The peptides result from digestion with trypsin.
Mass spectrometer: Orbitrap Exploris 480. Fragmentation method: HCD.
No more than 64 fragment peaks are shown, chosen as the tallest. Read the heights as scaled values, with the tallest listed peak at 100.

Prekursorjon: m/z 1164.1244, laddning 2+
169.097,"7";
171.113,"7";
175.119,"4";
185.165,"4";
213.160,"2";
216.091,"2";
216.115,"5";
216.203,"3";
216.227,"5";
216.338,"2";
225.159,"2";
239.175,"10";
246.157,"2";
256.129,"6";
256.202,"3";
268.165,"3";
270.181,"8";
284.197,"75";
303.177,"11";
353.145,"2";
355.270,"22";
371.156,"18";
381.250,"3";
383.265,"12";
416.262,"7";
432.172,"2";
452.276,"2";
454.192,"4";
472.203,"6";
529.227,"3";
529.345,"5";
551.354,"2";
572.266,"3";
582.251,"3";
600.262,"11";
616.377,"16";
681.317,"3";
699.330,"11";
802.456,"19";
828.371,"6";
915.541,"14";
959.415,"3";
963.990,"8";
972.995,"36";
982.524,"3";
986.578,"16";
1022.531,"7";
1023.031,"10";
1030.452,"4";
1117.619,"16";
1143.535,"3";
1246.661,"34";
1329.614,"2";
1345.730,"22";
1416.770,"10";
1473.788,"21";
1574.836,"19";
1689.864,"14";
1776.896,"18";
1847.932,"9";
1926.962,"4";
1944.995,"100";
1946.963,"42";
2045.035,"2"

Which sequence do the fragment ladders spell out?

Taking the precursor at m/z 1164.1244 with its charge of 2+, we get a neutral mass of 2326.234 Da.

y ladder, starting at 19.018 for water plus a proton, read from the C-terminus:
y1 175.119: +156.101 = R
y2 246.157: +71.038 = A
y3 303.177: +57.020 = G
y4 416.262: +113.085 = L/I
y5 529.345: +113.083 = L/I
y6 616.377: +87.032 = S
y7 802.456: +186.079 = W
y8 915.541: +113.085 = L/I
y9 986.578: +71.037 = A
y10 1117.619: +131.041 = M
y11 1246.661: +129.042 = E
y12 1345.730: +99.069 = V
y13 1416.770: +71.040 = A
y14 1473.788: +57.018 = G
y15 1574.836: +101.048 = T
y16 1689.864: +115.028 = D
y17 1776.896: +87.032 = S
y18 1847.932: +71.036 = A
y19 1944.995: +97.063 = P
Gap between the last y ion and the whole peptide (MH+): 382.25 = a gap (residues unknown)

b series, read from the N-terminus, beginning at a proton (1.007):
b2 171.113: +170.106 = possibly A + V, or G + L/I
b3 284.197: +113.084 = L/I
b4 383.265: +99.068 = V
b6 551.354: +168.089 = possibly A + P
b? 982.524: +431.170 = a gap (residues unknown)

The steps fix (170.106 Da)LVPASDTGAVEMALWSLLGAR, where a mass stands for residues that they leave open. L = Leu or Ile.

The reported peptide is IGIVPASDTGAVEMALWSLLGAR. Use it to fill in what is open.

170.106 Da is IG, whose residues add up to 170.106.
The peptide's calculated mass is 2326.236 Da.

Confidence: 99%
Assigned peaks: int PA = 169.097, b2 = 171.113, y1 = 175.119, int IV-CO = 185.165, int IV = 213.160, y2 = 246.157, int PAS = 256.129, a3 = 256.202, int VPA = 268.165, int GIV = 270.181, b3 = 284.197, y3 = 303.177, a4 = 355.270, int PASD = 371.156, int IVPA = 381.250, b4 = 383.265, y4 = 416.262, int PASDT = 472.203, int PASDTG = 529.227, y5 = 529.345, b6 = 551.354, y6 = 616.377, y7 = 802.456, y8 = 915.541, y19-H2O²⁺ = 963.990, y19²⁺ = 972.995, b11 = 982.524, y9 = 986.578, y20²⁺ = 1022.531, y20²⁺ iso1 = 1023.031, y10 = 1117.619, y11 = 1246.661, y12 = 1345.730, y13 = 1416.770, y14 = 1473.788, y15 = 1574.836, y16 = 1689.864, y17 = 1776.896, y18 = 1847.932, y19-H2O = 1926.962, y19 = 1944.995